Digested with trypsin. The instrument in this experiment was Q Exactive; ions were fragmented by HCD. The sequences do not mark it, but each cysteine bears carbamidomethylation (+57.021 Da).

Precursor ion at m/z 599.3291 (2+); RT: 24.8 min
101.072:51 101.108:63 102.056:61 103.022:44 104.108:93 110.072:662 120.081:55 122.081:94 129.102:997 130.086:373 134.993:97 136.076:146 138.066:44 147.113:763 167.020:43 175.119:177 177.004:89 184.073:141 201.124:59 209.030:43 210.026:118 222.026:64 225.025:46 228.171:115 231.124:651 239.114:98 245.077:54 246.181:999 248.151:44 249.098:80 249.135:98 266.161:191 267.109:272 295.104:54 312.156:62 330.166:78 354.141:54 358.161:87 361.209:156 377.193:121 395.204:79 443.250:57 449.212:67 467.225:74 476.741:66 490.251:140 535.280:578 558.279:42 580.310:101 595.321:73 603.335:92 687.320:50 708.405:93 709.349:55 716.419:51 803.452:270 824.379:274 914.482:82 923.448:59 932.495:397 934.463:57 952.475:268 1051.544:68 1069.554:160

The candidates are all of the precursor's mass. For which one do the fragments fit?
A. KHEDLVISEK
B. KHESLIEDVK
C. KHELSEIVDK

B fits best. Tally of matched b and y ions: 9 for A, 17 for B and 11 for C.

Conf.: 0.99
Fragment matches: 246.18: y2, 129.10: y1-H2O, 147.11: y1, 110.07: imm. H, 535.28: y9^2, 932.50: y8, 130.09: y1-NH3, 267.11: HE internal, 803.45: y7, 952.48: b8, 266.16: b2, 1069.55: y9, 361.21: y3, 490.25: y4, 377.19: b3-H2O, 228.17: y2-H2O, 239.11: HE-CO internal, 249.14: b2-NH3, 708.41: b6, 603.34: y5, 358.16: IED internal, 914.48: y8-H2O, 249.10: HE-H2O internal, 395.20: b3, 330.17: ESL internal, 467.23: HESL internal, 595.32: b5, 1051.54: b9, 476.74: b8^2, 101.11: a1, 312.16: ESL-H2O internal, 102.06: imm. E, 201.12: SL internal, 934.46: b8-H2O, 443.25: ESLI internal, 354.14: HES internal, 245.08: ED internal, 716.42: y6, 248.15: b2-H2O